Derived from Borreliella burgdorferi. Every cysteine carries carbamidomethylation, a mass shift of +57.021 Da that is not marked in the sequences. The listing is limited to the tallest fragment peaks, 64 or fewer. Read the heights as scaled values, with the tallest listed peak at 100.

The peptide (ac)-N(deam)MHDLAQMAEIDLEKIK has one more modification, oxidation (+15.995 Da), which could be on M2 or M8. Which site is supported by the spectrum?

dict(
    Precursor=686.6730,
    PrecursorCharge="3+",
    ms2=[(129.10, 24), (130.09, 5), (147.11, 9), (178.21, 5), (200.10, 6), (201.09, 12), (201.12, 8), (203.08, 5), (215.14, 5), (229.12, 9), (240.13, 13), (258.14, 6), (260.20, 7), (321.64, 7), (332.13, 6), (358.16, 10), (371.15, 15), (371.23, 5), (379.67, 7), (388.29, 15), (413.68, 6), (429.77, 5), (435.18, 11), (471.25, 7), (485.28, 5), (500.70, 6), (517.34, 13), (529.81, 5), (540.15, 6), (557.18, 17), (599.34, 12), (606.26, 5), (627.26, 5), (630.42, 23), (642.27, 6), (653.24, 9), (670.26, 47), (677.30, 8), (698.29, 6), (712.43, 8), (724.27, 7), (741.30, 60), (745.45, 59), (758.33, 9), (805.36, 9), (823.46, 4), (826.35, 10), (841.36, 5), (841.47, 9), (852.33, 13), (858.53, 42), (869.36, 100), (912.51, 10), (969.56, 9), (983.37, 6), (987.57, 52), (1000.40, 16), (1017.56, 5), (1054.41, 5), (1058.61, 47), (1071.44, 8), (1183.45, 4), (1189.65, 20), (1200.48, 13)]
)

On the basis of b5 at 670.26, b6 at 741.30 and b7 at 869.36, the site that fits is M2, not M8. The modification is located at M2, i.e. (ac)-N(deam)M(ox)HDLAQMAEIDLEKIK.

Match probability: 90%
Labelled peaks:
869.36 b7
741.30 b6
745.45 y6
987.57 y8
670.26 b5
1058.61 y9
858.53 y7
129.10 y1-H2O
630.42 y5
1189.65 y10
557.18 b4
1000.40 b8
388.29 y3
371.15 b6 2+
852.33 b7-NH3
1200.48 b10
517.34 y4
240.13 int EK-H2O
201.09 int AE
435.18 b7 2+
358.16 int EID
653.24 b5-NH3
969.56 y8-H2O
147.11 y1
229.12 int DL
805.36 b7-CH4SO
201.12 int DL-CO
1071.44 b9
724.27 b6-NH3
471.25 int EIDL
260.20 y2
983.37 b8-NH3
332.13 int MAE
540.15 b4-NH3
200.10 int AQ
500.70 b8 2+
258.14 int EK
371.23 int LEK
429.77 y7 2+
841.36 a7
130.09 y1-NH3
1054.41 b9-NH3
529.81 y9 2+
485.28 y8-H2O 2+
203.08 int MA
1183.45 b10-NH3